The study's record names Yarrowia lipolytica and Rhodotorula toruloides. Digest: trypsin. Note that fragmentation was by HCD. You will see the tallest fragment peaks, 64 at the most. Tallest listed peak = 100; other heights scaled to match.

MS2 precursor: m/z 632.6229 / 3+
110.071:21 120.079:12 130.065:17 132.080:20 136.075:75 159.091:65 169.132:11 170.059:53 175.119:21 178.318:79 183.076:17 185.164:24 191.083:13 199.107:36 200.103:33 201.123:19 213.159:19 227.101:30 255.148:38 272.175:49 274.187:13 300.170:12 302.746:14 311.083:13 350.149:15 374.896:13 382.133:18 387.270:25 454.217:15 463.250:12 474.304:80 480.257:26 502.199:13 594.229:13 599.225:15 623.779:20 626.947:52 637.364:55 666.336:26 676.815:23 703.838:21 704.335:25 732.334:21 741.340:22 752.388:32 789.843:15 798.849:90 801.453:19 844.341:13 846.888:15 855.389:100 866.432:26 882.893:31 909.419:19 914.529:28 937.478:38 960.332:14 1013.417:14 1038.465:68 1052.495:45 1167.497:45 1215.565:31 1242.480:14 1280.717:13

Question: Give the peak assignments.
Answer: {"110.071": "imm. H", "136.075": "imm. Y", "159.091": "imm. W", "175.119": "y1+", "185.164": "internal-IV-CO", "201.123": "internal-SI", "213.159": "internal-IV", "272.175": "a2+", "274.187": "y2+", "300.170": "b2+", "382.133": "internal-DEH", "387.270": "y3+", "474.304": "y4+", "626.947": "parent-NH3+++", "637.364": "y5+", "676.815": "y11++", "732.334": "y12-H2O++", "741.340": "y12++", "752.388": "y6+", "789.843": "y13-H2O++", "798.849": "y13++", "846.888": "y14-NH3++", "855.389": "y14++", "866.432": "y7+", "937.478": "y8+", "1052.495": "y9+", "1215.565": "y10+", "1242.480": "b10-NH3+"}

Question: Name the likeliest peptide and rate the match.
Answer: WLDEHYN[+0.9840]ANDYSIVR (0.99)

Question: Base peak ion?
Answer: mz=855.389; ion=y14++; description=the last 14 residues (LDEHYNANDYSIVR), charge 2+

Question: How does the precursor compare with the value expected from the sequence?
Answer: Theory gives m/z 632.6235; the error is then -0.9 ppm.

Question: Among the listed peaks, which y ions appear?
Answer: y1, y2, y3, y4, y5, y6, y7, y8, y9, y10, y11, y12, y13 and y14.

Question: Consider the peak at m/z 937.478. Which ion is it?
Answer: At m/z 937.478: y8+, corresponding to the last 8 residues (ANDYSIVR), charge 1+.